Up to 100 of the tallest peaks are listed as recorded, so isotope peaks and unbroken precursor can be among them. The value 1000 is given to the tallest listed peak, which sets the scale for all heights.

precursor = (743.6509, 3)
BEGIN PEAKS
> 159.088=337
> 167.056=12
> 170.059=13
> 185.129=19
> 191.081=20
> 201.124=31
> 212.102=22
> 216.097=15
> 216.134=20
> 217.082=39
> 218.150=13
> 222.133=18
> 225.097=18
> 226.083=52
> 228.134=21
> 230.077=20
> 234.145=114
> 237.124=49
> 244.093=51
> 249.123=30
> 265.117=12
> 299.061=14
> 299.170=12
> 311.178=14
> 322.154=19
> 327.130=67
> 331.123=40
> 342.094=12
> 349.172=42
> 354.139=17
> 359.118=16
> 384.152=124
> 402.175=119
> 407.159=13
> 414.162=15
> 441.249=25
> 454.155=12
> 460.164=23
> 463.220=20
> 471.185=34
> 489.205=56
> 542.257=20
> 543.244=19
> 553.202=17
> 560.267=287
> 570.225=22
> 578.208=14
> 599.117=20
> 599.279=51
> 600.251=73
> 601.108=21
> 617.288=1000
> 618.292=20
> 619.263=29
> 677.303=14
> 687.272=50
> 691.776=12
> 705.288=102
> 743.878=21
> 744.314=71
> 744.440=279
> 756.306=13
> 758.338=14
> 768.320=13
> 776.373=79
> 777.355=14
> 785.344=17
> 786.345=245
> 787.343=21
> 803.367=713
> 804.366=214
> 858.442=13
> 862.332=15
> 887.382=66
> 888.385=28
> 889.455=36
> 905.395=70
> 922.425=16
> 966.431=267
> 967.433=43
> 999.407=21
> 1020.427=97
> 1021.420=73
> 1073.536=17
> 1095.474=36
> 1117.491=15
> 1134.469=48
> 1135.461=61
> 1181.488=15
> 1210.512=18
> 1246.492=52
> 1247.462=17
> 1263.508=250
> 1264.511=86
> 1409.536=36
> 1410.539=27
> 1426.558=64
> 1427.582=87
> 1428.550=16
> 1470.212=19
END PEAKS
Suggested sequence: TYHSESVTDNEYWGPNDSK 99%
Modified residues: none | Chemical formula: C96H133N25O37 | Taxon: Sordaria macrospora | Order not shown by the fragments: T1-Y2, E5-S6, V7-T8, P15-N16, S18-K19
Peaks accounted for: 617.288 -> y6 | 803.367 -> y7 | 560.267 -> y5 | 966.431 -> y8 | 1263.508 -> b11 | 786.345 -> b7-18 | 804.366 -> y7 iso1 | 384.152 -> GPND internal | 402.175 -> b3 | 234.145 -> y2 | 705.288 -> b6 | 1020.427 -> b9 | 1264.511 -> b11 iso1 | 905.395 -> b8 | 327.130 -> PND internal | 887.382 -> b8-18 | 489.205 -> b4 | 226.083 -> NE-18 internal | 1246.492 -> b11-17 | 599.279 -> y6-18 | 244.093 -> NE internal | 687.272 -> b6-18 | 237.124 -> a2 | 1134.469 -> b10 | 967.433 -> y8 iso1 | 349.172 -> y3 | 331.123 -> TDN internal | 217.082 -> SE internal | 1095.474 -> y9 | 1409.536 -> b12-17 | 201.124 -> VT internal | 888.385 -> b8-18 iso1 | 1410.539 -> b12-17 iso1 | 460.164 -> TDNE internal | 212.102 -> PN internal | 787.343 -> b7-18 iso1 | 216.134 -> y2-18 | 618.292 -> y6 iso1 | 230.077 -> DN internal | 542.257 -> y5-18 | 543.244 -> y5-17 | 225.097 -> HS internal | 354.139 -> HSE internal | 359.118 -> DNE internal | 414.162 -> PNDS internal | 216.097 -> NE-28 internal | 407.159 -> NEY internal | 265.117 -> b2

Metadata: Organism of origin: Sordaria macrospora. Sample conditions: strain: R19027 (wild type); genotype: wild type; genome: PRJNA391581; material: mycelium; time: 7 days; medium: BMM liquid medium; method: trypsin digestion, pH 8. Cleavage enzyme: trypsin.